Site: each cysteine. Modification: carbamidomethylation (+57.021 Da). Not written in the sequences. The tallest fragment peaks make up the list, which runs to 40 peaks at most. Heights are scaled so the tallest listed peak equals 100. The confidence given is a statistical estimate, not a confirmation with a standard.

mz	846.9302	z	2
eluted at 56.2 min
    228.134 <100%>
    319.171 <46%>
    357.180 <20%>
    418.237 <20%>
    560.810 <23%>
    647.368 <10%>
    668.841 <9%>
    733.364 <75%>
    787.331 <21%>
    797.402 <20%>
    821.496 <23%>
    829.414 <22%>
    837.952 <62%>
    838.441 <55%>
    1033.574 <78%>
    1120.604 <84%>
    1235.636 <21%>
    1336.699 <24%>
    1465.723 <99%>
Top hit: VQETDSPDKFKVSGR [near certain]
Modified residues: none; Theoretical neutral mass: 1691.8479 Da; Error: -1.2 ppm; Matched intensity: 79%; Cleavages seen: 9 of 14; Species: Pseudomonas putida; Precursor neutral mass: 1691.846 Da; Order taken from the database: P7-D8, K9-K11, S13-R15
Labelled peaks:
    228.134 <100%> "b2"
    319.171 <46%> "y3"
    357.180 <20%> "b3"
    418.237 <20%> "y4"
    560.810 <23%> "y10(2+)"
    647.368 <10%> "unknown"
    668.841 <9%> "y12(2+)"
    733.364 <75%> "y13(2+)"
    787.331 <21%> "unknown"
    797.402 <20%> "y14(2+)"
    821.496 <23%> "y7"
    829.414 <22%> "unknown"
    837.952 <62%> "unknown"
    838.441 <55%> "unknown"
    1033.574 <78%> "y9"
    1120.604 <84%> "y10"
    1235.636 <21%> "y11"
    1336.699 <24%> "y12"
    1465.723 <99%> "y13"

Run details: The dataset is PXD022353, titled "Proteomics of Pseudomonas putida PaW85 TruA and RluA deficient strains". Sample source (organism): Pseudomonas putida KT2440. Recorded for this sample: strain: PaW85 (KT2440 isogenic); material: whole cells; genotype: wild type; medium: M9 glucose + casamino acids; time: mid-log phase. Protease: trypsin. The mass spectrometer was LTQ Orbitrap XL.